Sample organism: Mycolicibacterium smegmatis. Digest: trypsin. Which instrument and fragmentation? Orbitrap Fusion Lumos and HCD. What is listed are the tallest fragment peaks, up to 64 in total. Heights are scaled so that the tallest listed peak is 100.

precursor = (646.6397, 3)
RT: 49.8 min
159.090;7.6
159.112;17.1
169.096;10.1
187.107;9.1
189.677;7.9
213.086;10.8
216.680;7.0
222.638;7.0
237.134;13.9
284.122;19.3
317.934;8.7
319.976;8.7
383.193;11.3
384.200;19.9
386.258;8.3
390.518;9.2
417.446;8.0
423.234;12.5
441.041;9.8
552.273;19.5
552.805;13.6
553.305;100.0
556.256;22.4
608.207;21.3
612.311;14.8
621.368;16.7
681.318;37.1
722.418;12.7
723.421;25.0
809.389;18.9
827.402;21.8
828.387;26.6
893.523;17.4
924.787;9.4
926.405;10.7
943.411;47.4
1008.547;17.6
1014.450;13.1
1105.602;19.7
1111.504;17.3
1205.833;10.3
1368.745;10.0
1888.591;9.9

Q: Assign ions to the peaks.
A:
169.096,int(PA)
237.134,b2
284.122,int(PAD)
384.200,b3
423.234,y3
552.273,y4
556.256,y9++
612.311,b5
681.318,y5
809.389,b7-H2O
827.402,b7
828.387,y6
943.411,y7
1014.450,y8
1111.504,y9

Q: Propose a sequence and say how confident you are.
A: {"VHFLDQSPADFEETFR": "99%"}

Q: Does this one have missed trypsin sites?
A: No missed sites.